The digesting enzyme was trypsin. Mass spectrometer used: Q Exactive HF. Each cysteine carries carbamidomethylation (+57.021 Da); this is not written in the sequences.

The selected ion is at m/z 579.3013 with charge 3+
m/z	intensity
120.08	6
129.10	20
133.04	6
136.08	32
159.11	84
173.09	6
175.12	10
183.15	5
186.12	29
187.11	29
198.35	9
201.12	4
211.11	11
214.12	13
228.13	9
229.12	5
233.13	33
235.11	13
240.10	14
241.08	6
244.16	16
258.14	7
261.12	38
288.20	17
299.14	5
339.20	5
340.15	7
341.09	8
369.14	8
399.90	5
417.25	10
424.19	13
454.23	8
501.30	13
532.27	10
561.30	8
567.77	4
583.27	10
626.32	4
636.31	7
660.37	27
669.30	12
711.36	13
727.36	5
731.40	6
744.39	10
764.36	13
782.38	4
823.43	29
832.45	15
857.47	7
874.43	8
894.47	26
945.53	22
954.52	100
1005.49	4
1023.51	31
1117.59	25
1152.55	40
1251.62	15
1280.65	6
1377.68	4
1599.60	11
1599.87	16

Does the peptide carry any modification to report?
The answer is no.

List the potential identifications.
SVATPYYPIQDEKPK [very strong, 99%]

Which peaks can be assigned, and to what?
[(129.10, "y1-H2O"), (136.08, "immonium Y"), (159.11, "a2"), (187.11, "b2"), (244.16, "y2"), (258.14, "b3"), (339.20, "internal PIQ"), (424.19, "internal PYY"), (454.23, "internal PIQD"), (501.30, "y4"), (583.27, "internal PIQDE"), (711.36, "internal PIQDEK"), (727.36, "y6-NH3"), (744.39, "y6"), (764.36, "b7-H2O"), (857.47, "y7"), (954.52, "y8"), (1117.59, "y9"), (1280.65, "y10")]
Probable second peptide in the scan: VQQEVEEAYKDELR [z=3] - y1 175.12, b2 228.13, y2 288.20, y3 417.25, y4 532.27, y5 660.37, y6 823.43, y8 1023.51, y9 1152.55, y10 1251.62